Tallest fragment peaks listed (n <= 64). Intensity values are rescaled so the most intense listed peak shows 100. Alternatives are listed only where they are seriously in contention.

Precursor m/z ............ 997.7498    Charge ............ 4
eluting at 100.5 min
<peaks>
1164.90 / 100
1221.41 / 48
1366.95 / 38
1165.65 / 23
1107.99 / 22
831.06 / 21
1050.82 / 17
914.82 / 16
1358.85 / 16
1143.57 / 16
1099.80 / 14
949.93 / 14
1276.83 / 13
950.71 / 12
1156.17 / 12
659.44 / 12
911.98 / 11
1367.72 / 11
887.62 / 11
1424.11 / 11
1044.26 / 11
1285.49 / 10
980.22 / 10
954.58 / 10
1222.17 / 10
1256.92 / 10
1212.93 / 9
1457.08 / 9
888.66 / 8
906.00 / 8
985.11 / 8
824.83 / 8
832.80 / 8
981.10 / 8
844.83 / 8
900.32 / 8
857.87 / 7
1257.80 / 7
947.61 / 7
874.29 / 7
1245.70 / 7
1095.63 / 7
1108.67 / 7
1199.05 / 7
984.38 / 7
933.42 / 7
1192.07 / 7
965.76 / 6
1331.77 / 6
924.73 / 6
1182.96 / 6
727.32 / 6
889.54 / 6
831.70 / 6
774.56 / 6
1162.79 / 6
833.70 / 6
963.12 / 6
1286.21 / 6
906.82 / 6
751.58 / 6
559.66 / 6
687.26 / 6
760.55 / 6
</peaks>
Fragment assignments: 659.44 = y6, 887.62 = y8 +ID, 914.82 = y16^2, 1050.82 = y19^2 +NSA, 1107.99 = y20^2 +N, 1164.90 = y21^2 +N, 1221.41 = y22^2 +I, 1285.49 = y23^2 +Q, 1366.95 = y24^2 +Y, 687.26 = b7, 900.32 = b10 +GVG, 1143.57 = b13 +SGV, 831.06 = b17^2, 1162.79 = b23^2
ID: SSKPSEAGVGSGVIYQINNNSAYIVTNNHVIDGANEIR
Probability correct: 90%
Precursor mass error: -0.5 ppm; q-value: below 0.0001; Protein match: Serine protease HtrA-like (NWMN_1621, A0A0H3K902); Location: 116-153; Organism: Staphylococcus aureus; Observed mass: 3986.970 Da; Order not fixed by the main ion series: S1-A7, G8-G10, S11-V13, N20-A22, I24-V30, I31-D32, G33-R38

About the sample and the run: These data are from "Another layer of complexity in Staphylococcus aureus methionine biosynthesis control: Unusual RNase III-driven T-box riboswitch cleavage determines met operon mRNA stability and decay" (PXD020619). Derived from Staphylococcus aureus subsp. aureus str. Newman. Digestion: trypsin. The fragments were produced by CID. The fragment scans are low resolution (about ±0.5 m/z).